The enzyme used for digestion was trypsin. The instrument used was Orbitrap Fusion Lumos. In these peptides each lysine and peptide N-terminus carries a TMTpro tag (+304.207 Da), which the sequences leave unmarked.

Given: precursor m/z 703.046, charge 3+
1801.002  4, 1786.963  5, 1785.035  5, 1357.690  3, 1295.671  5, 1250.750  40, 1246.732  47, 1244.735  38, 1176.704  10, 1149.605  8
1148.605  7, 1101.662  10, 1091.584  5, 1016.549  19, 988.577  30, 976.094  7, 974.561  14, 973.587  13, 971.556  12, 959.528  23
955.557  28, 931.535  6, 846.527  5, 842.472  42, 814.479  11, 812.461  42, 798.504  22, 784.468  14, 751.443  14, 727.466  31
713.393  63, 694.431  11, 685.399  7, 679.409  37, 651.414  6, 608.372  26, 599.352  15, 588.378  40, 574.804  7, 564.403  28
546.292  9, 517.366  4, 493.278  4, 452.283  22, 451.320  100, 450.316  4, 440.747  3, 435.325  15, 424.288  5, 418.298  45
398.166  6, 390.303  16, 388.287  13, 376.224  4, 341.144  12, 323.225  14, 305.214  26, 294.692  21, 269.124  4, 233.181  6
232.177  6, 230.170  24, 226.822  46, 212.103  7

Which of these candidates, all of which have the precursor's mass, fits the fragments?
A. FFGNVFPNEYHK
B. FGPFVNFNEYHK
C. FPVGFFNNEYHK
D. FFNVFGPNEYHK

D
Totals of matched b and y ions: 11 for A, 7 for B, 7 for C and 17 for D.

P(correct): 99%
What each peak is: 269.124 internal GPN | 294.692 y2++ | 305.214 tag ion | 341.144 internal PNE | 376.224 y3++ | 398.166 internal GPNE | 424.288 a1 | 440.747 y4++ | 451.320 y1 | 452.283 b1 | 546.292 y6++ | 574.804 y7++ | 588.378 y2 | 599.352 b2 | 685.399 a3 | 713.393 b3 | 751.443 y3 | 784.468 a4 | 812.461 b4 | 931.535 a5 | 959.528 b5 | 1016.549 b6 | 1091.584 y6 | 1148.605 y7 | 1149.605 y7 isotope | 1295.671 y8